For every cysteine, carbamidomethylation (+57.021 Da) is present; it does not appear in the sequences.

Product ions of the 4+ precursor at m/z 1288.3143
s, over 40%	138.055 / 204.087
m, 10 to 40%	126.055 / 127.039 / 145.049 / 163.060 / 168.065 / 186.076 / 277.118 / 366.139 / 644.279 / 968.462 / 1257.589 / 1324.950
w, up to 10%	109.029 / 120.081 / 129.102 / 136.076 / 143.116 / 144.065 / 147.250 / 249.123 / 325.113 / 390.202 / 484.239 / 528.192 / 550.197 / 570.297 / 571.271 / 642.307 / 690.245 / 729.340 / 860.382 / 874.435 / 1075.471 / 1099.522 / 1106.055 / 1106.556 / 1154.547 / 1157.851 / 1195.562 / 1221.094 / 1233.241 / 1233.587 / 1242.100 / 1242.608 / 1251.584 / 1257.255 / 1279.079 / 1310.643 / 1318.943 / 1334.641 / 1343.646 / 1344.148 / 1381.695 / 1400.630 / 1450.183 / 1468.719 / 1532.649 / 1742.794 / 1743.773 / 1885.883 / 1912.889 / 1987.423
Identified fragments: [(484.24, "y4"), (571.27, "y5"), (642.31, "y6"), (729.34, "y7"), (860.38, "y8"), (1075.47, "y10"), (644.28, "y12^2+"), (1400.63, "y13"), (277.12, "b2"), (390.20, "b3"), (1099.52, "b9"), (1532.65, "b13"), (1742.79, "b15"), (1912.89, "b17"), (1242.10, "b22^2+"), (129.10, "y1-H2O"), (1233.59, "b22-NH3^2+"), (249.12, "a2"), (138.06, "ox HexNAc fragment"), (144.07, "ox HexNAc fragment"), (168.07, "ox HexNAc-2H2O"), (186.08, "ox HexNAc-H2O"), (204.09, "ox HexNAc"), (366.14, "ox HexHexNAc"), (528.19, "ox Hex2HexNAc"), (1257.26, "Y0^3+"), (1324.95, "Y1^3+"), (120.08, "immonium F"), (136.08, "immonium Y"), (1242.61, "b22^2+ 13C"), (1257.59, "Y0^3+ 13C")]
Putative peptide: FELLGCELHGCSEPLGLKN[+1378.4757]NTIPDSQMSASSSYK as its M+2 isotope [0.90]
PTMs: an N-glycan of composition HexNAc2Hex6 on N19; Monoisotopic mass: 5147.2190 Da; Cleavages seen: 14 of 33; From protein: Lactadherin (Mfge8, P21956); Protein positions: 298-331; Measured neutral mass: 5149.228 Da (M+2 peak)

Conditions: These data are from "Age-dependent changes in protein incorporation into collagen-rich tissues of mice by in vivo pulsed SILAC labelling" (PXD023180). The sample under study is from Mus musculus. The digest was prepared with trypsin. Fragmentation: HCD.